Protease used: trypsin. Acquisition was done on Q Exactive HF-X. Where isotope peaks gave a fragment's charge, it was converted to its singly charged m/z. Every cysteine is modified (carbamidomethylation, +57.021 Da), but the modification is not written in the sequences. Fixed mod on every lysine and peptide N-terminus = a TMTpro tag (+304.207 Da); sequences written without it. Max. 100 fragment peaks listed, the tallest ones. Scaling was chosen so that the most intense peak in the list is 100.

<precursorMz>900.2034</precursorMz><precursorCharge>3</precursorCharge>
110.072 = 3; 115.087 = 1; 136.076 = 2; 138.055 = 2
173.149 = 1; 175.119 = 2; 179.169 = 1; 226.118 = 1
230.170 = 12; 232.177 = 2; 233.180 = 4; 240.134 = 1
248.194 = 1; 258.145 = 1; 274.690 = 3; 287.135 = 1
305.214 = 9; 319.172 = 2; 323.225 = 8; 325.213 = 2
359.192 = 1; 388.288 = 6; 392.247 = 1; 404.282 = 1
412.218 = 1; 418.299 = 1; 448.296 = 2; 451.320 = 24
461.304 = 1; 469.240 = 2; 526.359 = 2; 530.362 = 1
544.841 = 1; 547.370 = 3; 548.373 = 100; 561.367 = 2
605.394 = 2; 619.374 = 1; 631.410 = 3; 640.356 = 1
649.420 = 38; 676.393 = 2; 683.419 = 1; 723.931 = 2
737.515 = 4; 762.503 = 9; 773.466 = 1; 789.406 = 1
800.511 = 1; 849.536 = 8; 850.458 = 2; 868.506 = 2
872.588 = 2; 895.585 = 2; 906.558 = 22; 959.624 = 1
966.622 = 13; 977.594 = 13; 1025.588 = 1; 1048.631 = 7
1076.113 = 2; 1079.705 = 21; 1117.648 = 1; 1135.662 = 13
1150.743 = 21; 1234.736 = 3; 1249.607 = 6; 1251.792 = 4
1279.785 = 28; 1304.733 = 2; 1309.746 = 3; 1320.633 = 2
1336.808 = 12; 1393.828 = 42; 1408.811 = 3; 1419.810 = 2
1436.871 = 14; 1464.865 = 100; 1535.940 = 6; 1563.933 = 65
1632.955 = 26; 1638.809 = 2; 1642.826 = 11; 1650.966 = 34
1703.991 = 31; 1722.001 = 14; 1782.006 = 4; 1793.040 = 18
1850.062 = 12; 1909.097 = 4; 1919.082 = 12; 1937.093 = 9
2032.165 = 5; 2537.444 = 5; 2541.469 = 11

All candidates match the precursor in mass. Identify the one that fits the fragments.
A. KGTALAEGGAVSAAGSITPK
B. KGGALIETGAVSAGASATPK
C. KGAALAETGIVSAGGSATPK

Choice A (KGTALAEGGAVSAAGSITPK).

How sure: almost certain
Annotated peaks: 451.320: y1+ | 548.373: y2+ | 274.690: y2++ | 649.420: y3+ | 325.213: y3++ | 762.503: y4+ | 849.536: y5+ | 906.558: y6+ | 977.594: y7+ | 1048.631: y8+ | 1135.662: y9+ | 1234.736: y10+ | 1419.810: y13+ | 737.515: b1+ | 895.585: b3+ | 448.296: b3++ | 966.622: b4+ | 1079.705: b5+ | 1150.743: b6+ | 1279.785: b7+ | 1336.808: b8+ | 1393.828: b9+ | 1464.865: b10+ | 1563.933: b11+ | 1650.966: b12+ | 1722.001: b13+ | 1793.040: b14+ | 1850.062: b15+ | 1937.093: b16+ | 1025.588: b17++ | 1076.113: b18++ | 530.362: y2-H2O+ | 631.410: y3-H2O+ | 1117.648: y9-H2O+ | 723.931: b10-H2O++ | 773.466: b11-H2O++ | 1632.955: b12-H2O+ | 1703.991: b13-H2O+ | 1919.082: b16-H2O+ | 2032.165: b17-H2O+ | 1251.792: a7+ | 1436.871: a10+ | 1535.940: a11+ | 1909.097: a16+ | 240.134: internal AVS-H2O | 258.145: internal AVS | 287.135: internal SAAG | 359.192: internal GSIT | 305.214: cleaved tag